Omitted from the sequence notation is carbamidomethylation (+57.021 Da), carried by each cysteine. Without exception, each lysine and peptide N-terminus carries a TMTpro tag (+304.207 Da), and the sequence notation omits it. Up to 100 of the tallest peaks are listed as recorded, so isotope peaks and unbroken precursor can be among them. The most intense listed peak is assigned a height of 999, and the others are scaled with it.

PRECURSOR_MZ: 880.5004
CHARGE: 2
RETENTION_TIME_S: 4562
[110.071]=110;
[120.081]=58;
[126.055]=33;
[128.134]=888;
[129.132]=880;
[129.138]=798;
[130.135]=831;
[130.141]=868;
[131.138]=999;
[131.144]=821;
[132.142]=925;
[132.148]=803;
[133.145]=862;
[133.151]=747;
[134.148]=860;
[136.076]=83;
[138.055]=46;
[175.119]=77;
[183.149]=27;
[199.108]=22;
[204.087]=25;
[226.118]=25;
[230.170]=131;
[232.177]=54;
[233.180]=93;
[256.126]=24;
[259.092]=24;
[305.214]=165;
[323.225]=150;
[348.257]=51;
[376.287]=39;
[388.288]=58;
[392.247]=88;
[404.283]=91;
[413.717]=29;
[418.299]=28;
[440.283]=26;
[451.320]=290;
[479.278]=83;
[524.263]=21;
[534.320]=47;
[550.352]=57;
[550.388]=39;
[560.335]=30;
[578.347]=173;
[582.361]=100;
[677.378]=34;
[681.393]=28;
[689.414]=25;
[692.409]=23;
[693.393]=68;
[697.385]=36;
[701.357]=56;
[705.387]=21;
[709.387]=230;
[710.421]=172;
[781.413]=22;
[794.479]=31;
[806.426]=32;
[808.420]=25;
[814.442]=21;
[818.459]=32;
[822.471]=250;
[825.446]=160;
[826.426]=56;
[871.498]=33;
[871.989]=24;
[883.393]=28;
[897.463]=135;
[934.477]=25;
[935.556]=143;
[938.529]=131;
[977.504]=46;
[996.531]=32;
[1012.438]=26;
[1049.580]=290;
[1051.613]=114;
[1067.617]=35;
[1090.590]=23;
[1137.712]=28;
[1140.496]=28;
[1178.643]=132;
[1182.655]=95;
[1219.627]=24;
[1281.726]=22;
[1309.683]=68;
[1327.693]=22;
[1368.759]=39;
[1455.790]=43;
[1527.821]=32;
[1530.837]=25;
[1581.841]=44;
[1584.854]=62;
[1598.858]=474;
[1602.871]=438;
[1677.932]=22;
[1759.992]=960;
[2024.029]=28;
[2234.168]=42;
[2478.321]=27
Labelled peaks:
m/z 131.138: tag reporter
m/z 1759.992: p
m/z 132.142: tag reporter
m/z 128.134: tag reporter
m/z 129.132: tag reporter
m/z 130.141: tag reporter
m/z 133.145: tag reporter
m/z 134.148: tag reporter
m/z 130.135: tag reporter
m/z 131.144: tag reporter
m/z 132.148: tag reporter
m/z 129.138: tag reporter
m/z 133.151: tag reporter
m/z 451.320: y1
m/z 822.471: b5
m/z 709.387: b4
m/z 578.347: b3
m/z 710.421: y3
m/z 305.214: intact tag
m/z 825.446: y4
m/z 935.556: b6
m/z 1178.643: b8
m/z 938.529: y5
m/z 1051.613: y6
m/z 582.361: y2
m/z 1182.655: y7
m/z 392.247: b1
m/z 479.278: b2
m/z 693.393: y3-NH3
m/z 1309.683: b9
m/z 550.352: a3
m/z 1368.759: y9
m/z 871.498: p-H2O²⁺
m/z 794.479: a5
m/z 560.335: b3-H2O
m/z 681.393: a4
m/z 808.420: y4-NH3
m/z 692.409: y3-H2O
m/z 1281.726: y8
Candidate peptides: {"SSVMLLDQMK": 0.99}
Elemental formula: C64[13C]14H136N14[15N]4O22S2; Calculated monoisotopic mass: 1758.9869 Da; Mass error: -0.4 ppm; Explained intensity: 79%; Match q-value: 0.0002; Order not fixed by the main ion series: none
Looks chimeric with: QNSATESAESIEIYIPEAQTR, charge 3, m/z 881.11; its peaks: y1 175.119, y6 701.357, b4 705.387, y7 814.442, y8 977.504, y9 1090.590, y10 1219.627

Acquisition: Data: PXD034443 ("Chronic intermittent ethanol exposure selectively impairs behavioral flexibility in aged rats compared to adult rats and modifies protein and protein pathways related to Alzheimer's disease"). Sample organism: Rattus norvegicus. Sample conditions: material: hippocampus; time: aged (70 weeks old at start); tmt mix: ethanol gavage and water gavage rats; fraction: 11. Peptides were produced with trypsin as the protease. The measurements were made on Q Exactive HF.